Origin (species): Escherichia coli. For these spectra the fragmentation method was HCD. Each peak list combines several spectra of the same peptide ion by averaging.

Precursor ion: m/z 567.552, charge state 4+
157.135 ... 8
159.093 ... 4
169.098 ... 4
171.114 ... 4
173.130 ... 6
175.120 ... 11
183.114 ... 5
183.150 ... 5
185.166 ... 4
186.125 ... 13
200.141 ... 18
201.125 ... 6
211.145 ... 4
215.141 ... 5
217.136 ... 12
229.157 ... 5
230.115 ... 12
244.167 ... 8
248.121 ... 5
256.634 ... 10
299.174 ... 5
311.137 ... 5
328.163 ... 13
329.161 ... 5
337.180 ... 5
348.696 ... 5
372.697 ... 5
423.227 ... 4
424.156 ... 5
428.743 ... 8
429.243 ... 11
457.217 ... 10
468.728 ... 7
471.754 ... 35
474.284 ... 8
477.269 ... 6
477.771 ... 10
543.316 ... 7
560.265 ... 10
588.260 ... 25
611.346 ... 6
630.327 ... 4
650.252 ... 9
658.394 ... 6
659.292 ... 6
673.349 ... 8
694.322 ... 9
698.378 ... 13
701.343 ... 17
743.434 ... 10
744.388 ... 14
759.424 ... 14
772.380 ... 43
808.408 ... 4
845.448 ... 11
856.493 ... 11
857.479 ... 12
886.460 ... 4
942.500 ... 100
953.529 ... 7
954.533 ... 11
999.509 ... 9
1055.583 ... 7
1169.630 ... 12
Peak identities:
175.12	y1
474.28	y3
611.35	y4
698.38	y5
845.45	y6
423.23	y6(2+)
942.50	y7
471.75	y7(2+)
1055.58	y8
1169.63	y9
329.16	b3
457.22	b4
588.26	b5
701.34	b6
772.38	b7
999.51	b9
560.27	a5
673.35	a6
744.39	a7
183.15	IP-CO internal
211.15	IP internal
299.17	ALN internal
328.16	NVN internal
159.09	imm(W)
Peptide: GRDQMLALNVNIPFSHWLR (confident, 99%)
Modified residues: none
Molecular formula: C102H159N31O26S
Theoretical neutral mass: 2266.1793 Da
Intensity explained: 55%
Protein match: Outer membrane usher protein FimD (fimD, P30130)
Residues: 589-607
Organism: Escherichia coli
Order taken from the database: G1-D3, L8-N9, W17-L18